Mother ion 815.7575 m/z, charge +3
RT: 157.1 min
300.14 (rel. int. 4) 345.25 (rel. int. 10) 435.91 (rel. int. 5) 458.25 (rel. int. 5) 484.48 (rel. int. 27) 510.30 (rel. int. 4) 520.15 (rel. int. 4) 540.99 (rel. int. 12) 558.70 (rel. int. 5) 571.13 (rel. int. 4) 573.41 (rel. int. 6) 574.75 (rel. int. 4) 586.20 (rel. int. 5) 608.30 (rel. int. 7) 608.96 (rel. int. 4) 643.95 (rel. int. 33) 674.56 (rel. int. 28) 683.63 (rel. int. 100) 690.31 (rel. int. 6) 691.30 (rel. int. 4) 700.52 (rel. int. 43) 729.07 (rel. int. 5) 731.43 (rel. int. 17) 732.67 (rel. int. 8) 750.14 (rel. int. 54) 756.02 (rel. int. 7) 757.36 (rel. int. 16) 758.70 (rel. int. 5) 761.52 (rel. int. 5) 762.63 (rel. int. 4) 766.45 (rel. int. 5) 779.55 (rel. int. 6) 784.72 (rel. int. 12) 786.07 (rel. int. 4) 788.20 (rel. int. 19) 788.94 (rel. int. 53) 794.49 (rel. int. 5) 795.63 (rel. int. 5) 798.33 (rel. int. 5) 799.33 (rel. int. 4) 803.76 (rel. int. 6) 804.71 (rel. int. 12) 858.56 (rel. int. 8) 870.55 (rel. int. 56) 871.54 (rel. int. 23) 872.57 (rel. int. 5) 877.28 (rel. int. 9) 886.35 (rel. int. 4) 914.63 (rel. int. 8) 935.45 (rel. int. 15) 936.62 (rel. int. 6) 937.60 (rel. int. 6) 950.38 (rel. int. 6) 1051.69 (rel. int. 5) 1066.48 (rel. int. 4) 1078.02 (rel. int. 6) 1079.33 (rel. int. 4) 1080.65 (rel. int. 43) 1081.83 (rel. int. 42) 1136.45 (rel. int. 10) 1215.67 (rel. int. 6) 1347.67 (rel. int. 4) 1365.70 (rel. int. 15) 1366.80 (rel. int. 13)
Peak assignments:
345.25,y3
458.25,y4
484.48,b7^2+
540.99,b8^2+
573.41,y5
674.56,y6 or y13-H2O^2+
683.63,y13^2+
731.43,y7
756.02,b12^2+
757.36,b5
784.72,b13^2+
788.20,y15^2+
870.55,b6
871.54,b6 iso1
935.45,y9
936.62,y9 iso1
1066.48,y10
1080.65,b8
1136.45,b20^2+
1347.67,y13-H2O
1365.70,y13
1366.80,y13 iso1
Proposed peptide: (+229.16)-VPDSELPLPSDMGFGTDLGLR
Estimated confidence: 0.99
Calculated mass: 2444.2460 Da; Error: +1.9 ppm; Matched intensity: 51%; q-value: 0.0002; Protein match: MCM OB domain-containing protein (PAPYR_488, A0ABQ8UVM3); Location: 12-32; Taxon: Paratrimastix pyriformis; Residues the ladder does not order: V1-E5, P9-D11, G15-T16, G19-L20

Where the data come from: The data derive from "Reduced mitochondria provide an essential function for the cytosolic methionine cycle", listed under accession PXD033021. Sampled organism(s): Paratrimastix pyriformis. Experimental condition: material: cells; tmt channels: differential centrifugation subcellular fractions (LOPIT). The protein sample was treated with trypsin for digestion. Spectra were acquired by CID fragmentation; the instrument was Orbitrap Fusion. MS2 resolution: low (0.5 m/z tolerance).